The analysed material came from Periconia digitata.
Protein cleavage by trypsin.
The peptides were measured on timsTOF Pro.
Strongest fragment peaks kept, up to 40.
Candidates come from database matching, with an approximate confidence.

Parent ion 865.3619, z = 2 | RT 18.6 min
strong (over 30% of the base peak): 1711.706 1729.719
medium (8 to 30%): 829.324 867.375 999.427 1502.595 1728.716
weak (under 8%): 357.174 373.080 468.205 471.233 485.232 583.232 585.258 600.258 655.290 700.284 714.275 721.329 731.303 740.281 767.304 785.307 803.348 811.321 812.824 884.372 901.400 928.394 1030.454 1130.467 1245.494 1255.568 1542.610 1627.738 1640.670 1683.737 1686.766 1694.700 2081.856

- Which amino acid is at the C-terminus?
  Alanine, written A.

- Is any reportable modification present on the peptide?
  No, nothing to report.

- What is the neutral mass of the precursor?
  Result 1728.709 Da; calc: (m/z − 1.00728) × 2.

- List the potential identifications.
  QVEQDMAVEDDGSHVA
Reliability: confident, 99%
Lower-ranked matches: none

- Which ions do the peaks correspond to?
  1729.72 (precursor); 829.32 (y8); 999.43 (y10); 1502.60 (y14); 928.39 (y9); 785.31 (b7-NH3); 1640.67 (b15); 700.28 (y7); 583.23 (b5-NH3); 1245.49 (y12); 901.40 (b8); 811.32 (y8-H2O); 600.26 (b5); 357.17 (b3); 1130.47 (y11); 884.37 (b8-NH3); 468.21 (b4-NH3); 714.28 (b6-NH3); 585.26 (y6); 485.23 (b4); 731.30 (b6)

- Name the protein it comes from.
  F-actin-capping protein subunit beta (PDIGIT_LOCUS1971, A0A9W4U3W8), residues 239 to 254.